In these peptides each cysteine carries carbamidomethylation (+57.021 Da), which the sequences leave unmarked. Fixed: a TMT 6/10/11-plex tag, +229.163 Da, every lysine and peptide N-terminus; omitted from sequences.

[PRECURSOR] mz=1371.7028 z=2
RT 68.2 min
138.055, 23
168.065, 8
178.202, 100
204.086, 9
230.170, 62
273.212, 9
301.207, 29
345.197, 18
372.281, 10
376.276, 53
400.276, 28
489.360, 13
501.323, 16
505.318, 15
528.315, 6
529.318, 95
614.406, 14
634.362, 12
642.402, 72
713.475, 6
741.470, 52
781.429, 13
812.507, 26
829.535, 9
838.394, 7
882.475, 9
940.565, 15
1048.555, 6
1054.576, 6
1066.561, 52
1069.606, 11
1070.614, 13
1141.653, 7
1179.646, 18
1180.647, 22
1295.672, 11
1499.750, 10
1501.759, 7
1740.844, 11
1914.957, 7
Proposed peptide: AVEIVAQEM(+15.99)MTDLPSTFEEK - 55%; alternatively AVEIVAQEMM(+15.99)TDLPSTFEEK - 40%
Peak labels (first sequence): 230.170 tag ion, 273.212 a1, 301.207 b1, 372.281 a2, 376.276 y1, 400.276 b2, 501.323 a3, 505.318 y2, 529.318 b3, 614.406 a4, 634.362 y3, 642.402 b4, 713.475 a5, 741.470 b5, 781.429 y4, 812.507 b6, 882.475 y5, 940.565 b7, 1048.555 y7-18, 1066.561 y7, 1069.606 b8, 1070.614 b8 isotope, 1179.646 y8, 1180.647 y8 isotope, 1499.750 b12-64

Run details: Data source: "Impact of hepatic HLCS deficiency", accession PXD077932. Species sampled: Mus musculus. The sample: run type: fraction series; material: liver; genotype: Hlcs floxed; time: 24 h fasted; tmt mix: eGFP-injected control and iCre-injected Hlcs liver knockout; fraction: 14. Cleavage enzyme: trypsin. Instrument: Orbitrap Fusion Lumos (fragmentation by HCD).